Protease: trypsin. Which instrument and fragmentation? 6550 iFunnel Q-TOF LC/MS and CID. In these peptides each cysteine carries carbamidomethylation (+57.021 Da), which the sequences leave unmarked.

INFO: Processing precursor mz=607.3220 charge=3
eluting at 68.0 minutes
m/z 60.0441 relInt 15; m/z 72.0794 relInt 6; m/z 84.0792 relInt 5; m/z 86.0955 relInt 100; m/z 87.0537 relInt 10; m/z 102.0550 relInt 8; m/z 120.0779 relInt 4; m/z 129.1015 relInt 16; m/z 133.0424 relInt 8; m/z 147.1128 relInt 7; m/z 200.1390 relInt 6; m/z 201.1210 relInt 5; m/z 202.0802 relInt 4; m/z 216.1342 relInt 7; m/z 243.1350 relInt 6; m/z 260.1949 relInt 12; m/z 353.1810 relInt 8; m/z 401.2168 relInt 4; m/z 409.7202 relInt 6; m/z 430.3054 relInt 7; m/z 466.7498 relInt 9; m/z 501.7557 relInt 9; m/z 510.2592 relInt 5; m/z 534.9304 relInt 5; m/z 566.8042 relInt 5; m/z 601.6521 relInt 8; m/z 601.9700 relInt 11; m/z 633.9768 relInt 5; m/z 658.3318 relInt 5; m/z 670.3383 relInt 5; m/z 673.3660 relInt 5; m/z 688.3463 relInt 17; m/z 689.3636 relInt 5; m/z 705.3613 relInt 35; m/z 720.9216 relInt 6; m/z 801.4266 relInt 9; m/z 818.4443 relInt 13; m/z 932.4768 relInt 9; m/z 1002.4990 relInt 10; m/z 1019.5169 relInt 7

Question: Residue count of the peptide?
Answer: Residues: 16.

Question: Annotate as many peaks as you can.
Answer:
- L/I immonium, 86.0955
- y6, 705.3613
- b6, 688.3463
- y1-H2O, 129.1015
- a1, 60.0441
- y7, 818.4443
- y2, 260.1949
- b9, 1002.4990
- N immonium, 87.0537
- y8, 932.4768
- y8²⁺, 466.7498
- b9²⁺, 501.7557
- b7, 801.4266
- C(cam) immonium, 133.0424
- E immonium, 102.0550
- y6²⁺, 353.1810
- p-NH3³⁺, 601.6521
- b2, 216.1342
- y4, 430.3054
- y9, 1019.5169
- y1, 147.1128
- y7²⁺, 409.7202
- y10²⁺, 566.8042
- y9²⁺, 510.2592
- b6-H2O, 670.3383
- K-NH3 immonium, 84.0792
- internal-LS, 201.1210
- b7²⁺, 401.2168
- internal-SN, 202.0802

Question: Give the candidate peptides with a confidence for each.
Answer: {"SKIETELSNICDGILK": "very high, 99%"}

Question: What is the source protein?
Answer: 14-3-3-like protein (L484_012741, W9R7X5, Morus notabilis), residues 90 to 105.

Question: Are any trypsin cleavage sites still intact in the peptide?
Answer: Cleavage was missed after K2, for a total of 1.

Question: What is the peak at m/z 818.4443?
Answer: m/z 818.4443 is identified as y7, representing the last 7 residues (ICDGILK), charge 1+.